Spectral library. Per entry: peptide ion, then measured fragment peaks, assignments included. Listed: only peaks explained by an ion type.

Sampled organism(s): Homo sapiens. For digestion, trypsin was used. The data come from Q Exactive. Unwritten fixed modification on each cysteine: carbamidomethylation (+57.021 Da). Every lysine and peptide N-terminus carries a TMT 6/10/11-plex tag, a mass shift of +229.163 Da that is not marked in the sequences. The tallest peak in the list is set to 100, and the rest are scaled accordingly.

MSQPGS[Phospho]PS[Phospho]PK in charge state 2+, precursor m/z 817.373
216.10 = 2 [int. SQ]
230.17 = 100 [cleaved tag]
333.21 = 13 [a1]
361.21 = 25 [b1]
376.27 = 18 [y1]
420.25 = 7 [a2]
430.23 = 6 [b2-H2O]
448.24 = 30 [b2]
473.33 = 69 [y2]
542.35 = 6 [y3-H3PO4]
548.30 = 27 [a3]
558.29 = 15 [b3-H2O]
576.30 = 58 [b3]
639.40 = 19 [y4-H3PO4]
730.37 = 7 [b5]
799.40 = 27 [b6-H3PO4]
896.45 = 2 [b7-H3PO4]
P(correct): 0.99

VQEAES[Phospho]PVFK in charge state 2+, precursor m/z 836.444
120.08 = 2 [immonium F]
169.13 = 3 [int. PV-CO]
197.13 = 4 [int. PV]
230.17 = 100 [cleaved tag]
301.24 = 20 [a1]
329.24 = 24 [b1]
376.28 = 32 [y1]
429.30 = 4 [a2]
457.30 = 19 [b2]
523.34 = 23 [y2]
558.34 = 9 [a3]
586.34 = 26 [b3]
622.41 = 3 [y3]
629.38 = 3 [a4]
657.38 = 16 [b4]
719.46 = 30 [y4]
758.42 = 5 [a5]
786.42 = 11 [b5]
787.45 = 11 [precursor-H3PO4++]
788.49 = 5 [y5-H3PO4]
855.44 = 18 [b6-H3PO4]
917.53 = 4 [y6-H3PO4]
952.50 = 4 [b7-H3PO4]
988.57 = 3 [y7-H3PO4]
1051.56 = 4 [b8-H3PO4]
1117.61 = 2 [y8-H3PO4]
1245.66 = 3 [y9-H3PO4]
P(correct): 0.99

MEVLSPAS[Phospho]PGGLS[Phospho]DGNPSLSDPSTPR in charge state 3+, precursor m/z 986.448
112.09 = 2 [immonium R-NH3]
155.08 = 3 [int. PG]
157.10 = 5 [int. SP-CO]
167.08 = 10 [int. SP-H2O]
175.12 = 8 [y1]
185.09 = 6 [int. SP]
212.10 = 4 [int. NP]
230.17 = 24 [cleaved tag]
255.14 = 14 [y2-NH3]
272.17 = 14 [y2]
361.21 = 9 [b1]
373.22 = 2 [y3]
462.26 = 5 [a2]
490.25 = 33 [b2]
500.23 = 4 [int. PSLSD]
539.30 = 5 [y5-H2O]
540.28 = 3 [y5-NH3]
557.30 = 100 [y5]
561.33 = 9 [a3]
589.32 = 38 [b3]
672.33 = 4 [y6]
674.41 = 5 [a4]
702.40 = 35 [b4]
759.36 = 6 [y7]
761.44 = 6 [a5]
771.42 = 14 [b5-H2O]
789.44 = 37 [b5]
872.44 = 2 [y8]
959.48 = 4 [y9]
1026.55 = 7 [b8-H3PO4]
1038.53 = 3 [y10-H2O]
1056.53 = 18 [y10]
1170.58 = 2 [y11]
P(correct): 0.98

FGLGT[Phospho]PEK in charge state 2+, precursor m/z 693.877
120.08 = 4 [immonium F]
230.17 = 100 [cleaved tag]
349.24 = 11 [a1]
376.27 = 32 [y1]
377.24 = 15 [b1]
434.26 = 22 [b2]
505.32 = 5 [y2]
519.35 = 13 [a3]
547.34 = 14 [b3]
602.37 = 47 [y3]
604.36 = 12 [b4]
644.89 = 21 [precursor-H3PO4++]
685.41 = 6 [y4-H3PO4]
687.40 = 30 [b5-H3PO4]
742.43 = 10 [y5-H3PO4]
784.46 = 4 [b6-H3PO4]
912.53 = 6 [y7-H3PO4]
P(correct): 0.99

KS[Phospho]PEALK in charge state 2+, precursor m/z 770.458
230.17 = 100 [cleaved tag]
376.28 = 28 [y1]
489.36 = 5 [y2]
559.43 = 8 [a1]
560.40 = 10 [y3]
587.43 = 10 [b1]
656.45 = 28 [b2-H3PO4]
721.47 = 86 [precursor-H3PO4++]
786.49 = 24 [y5]
855.51 = 4 [y6-H3PO4]
882.54 = 6 [b4-H3PO4]
953.58 = 4 [b5-H3PO4]
1066.67 = 3 [b6-H3PO4]
P(correct): 0.99

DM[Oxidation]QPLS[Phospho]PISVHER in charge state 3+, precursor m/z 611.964
110.07 = 42 [immonium H]
175.12 = 60 [y1]
183.15 = 36 [int. PL-CO]
211.14 = 10 [int. PL]
221.11 = 9 [y3++]
230.17 = 47 [cleaved tag]
267.11 = 19 [int. HE]
304.16 = 16 [y2]
306.16 = 10 [int. SVH-H2O]
317.20 = 10 [a1]
324.17 = 10 [int. SVH]
345.20 = 55 [b1]
424.19 = 25 [y3-NH3]
428.23 = 36 [b2-CH4SO]
441.22 = 28 [y3]
453.74 = 11 [y8-H3PO4++]
492.23 = 56 [b2]
540.29 = 19 [y4]
556.29 = 83 [b3-CH4SO]
592.30 = 36 [a3]
610.29 = 13 [y5-NH3]
620.29 = 90 [b3]
627.32 = 100 [y5]
740.40 = 45 [y6]
837.46 = 41 [y7]
899.45 = 9 [b6-H3PO4]
906.48 = 21 [y8-H3PO4]
1019.56 = 17 [y9-H3PO4]
1116.61 = 13 [y10-H3PO4]
P(correct): 0.99